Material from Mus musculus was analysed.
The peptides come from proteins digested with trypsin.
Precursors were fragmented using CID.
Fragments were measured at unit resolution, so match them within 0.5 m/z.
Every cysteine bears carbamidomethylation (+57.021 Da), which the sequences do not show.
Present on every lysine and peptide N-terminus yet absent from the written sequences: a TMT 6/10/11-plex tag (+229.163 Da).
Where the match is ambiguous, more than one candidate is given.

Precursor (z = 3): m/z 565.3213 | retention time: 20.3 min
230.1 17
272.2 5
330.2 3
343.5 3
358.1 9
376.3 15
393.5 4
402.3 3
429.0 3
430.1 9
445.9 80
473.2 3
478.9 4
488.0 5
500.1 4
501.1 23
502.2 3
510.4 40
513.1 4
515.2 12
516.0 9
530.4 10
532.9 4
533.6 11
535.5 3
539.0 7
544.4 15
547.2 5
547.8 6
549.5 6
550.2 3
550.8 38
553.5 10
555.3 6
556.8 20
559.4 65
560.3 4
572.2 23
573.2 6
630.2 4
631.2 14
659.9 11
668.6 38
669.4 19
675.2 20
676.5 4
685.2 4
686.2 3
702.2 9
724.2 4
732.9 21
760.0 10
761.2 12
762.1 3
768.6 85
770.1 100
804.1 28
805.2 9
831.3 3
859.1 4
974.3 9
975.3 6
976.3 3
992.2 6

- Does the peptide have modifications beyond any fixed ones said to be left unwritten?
  Modifications to report: none.

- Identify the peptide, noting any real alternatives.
  QSTEESTIGRK (99%)

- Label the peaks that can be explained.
  - a1, 330.2
- b1, 358.1
- y1, 376.3
- y6++, 445.9
- y7-H2O++, 501.1
- y7++, 510.4
- y2-NH3, 515.2
- b8-H2O++, 544.4
- b8++, 553.5
- precursor-H2O+++, 559.4
- y3-NH3, 572.2
- y3-NH3 isotope, 573.2
- b10++ or y10-H2O++, 659.9
- y10++, 668.6
- b4, 675.2
- y4, 702.2
- b5, 804.1
- b5 isotope, 805.2
- b7-H2O, 974.3

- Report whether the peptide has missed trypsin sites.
  Yes, 1: after R10.

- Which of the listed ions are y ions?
  y1, y4, y6, y7 and y10.

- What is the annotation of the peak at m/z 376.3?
  It is y1 at m/z 376.3: the last residue (K), charge 1+.

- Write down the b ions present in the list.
  b1, b4, b5 and b8.